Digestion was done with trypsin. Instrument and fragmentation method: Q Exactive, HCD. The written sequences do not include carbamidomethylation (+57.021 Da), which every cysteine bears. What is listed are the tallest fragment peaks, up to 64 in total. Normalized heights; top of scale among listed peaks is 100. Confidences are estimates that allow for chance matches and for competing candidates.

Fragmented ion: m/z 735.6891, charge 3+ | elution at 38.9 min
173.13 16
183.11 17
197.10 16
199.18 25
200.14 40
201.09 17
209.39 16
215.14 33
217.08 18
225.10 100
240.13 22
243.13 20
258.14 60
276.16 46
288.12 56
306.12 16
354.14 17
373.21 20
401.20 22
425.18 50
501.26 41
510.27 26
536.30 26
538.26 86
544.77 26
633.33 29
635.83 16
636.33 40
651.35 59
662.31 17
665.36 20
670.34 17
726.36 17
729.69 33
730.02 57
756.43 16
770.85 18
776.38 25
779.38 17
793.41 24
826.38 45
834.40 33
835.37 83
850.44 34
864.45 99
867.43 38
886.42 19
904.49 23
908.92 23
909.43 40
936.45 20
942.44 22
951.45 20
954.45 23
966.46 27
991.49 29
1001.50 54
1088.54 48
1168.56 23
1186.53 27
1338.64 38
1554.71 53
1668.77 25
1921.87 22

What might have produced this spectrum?
HSEAIITDSYSHAQEFLEK
ID confidence: very high

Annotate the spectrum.
276.16 y2 | 536.30 y4 | 665.36 y5 | 793.41 y6 | 864.45 y7 | 1001.50 y8 | 501.26 y8²⁺ | 1088.54 y9 | 544.77 y9²⁺ | 1338.64 y11 | 1554.71 y13 | 834.40 y14²⁺ | 225.10 b2 | 354.14 b3 | 425.18 b4 | 538.26 b5 | 651.35 b6 | 867.43 b8 | 954.45 b9 | 770.85 b14²⁺ | 835.37 b15²⁺ | 908.92 b16²⁺ | 258.14 y2-H2O | 776.38 y6-NH3 | 936.45 b9-H2O | 1186.53 b11-H2O | 826.38 b15-H2O²⁺ | 197.10 a2 | 510.27 a5 | 729.69 precursor-H2O³⁺ | 730.02 precursor-NH3³⁺ | 201.09 internal EA | 215.14 internal IT | 217.08 internal SE | 243.13 internal LE | 288.12 internal SEA | 401.20 internal SEAI | 909.43 b16²⁺ M+1

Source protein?
Gamma-glutamyl phosphate reductase (proA, B0MDN2, Anaerostipes caccae), residues 336 to 354.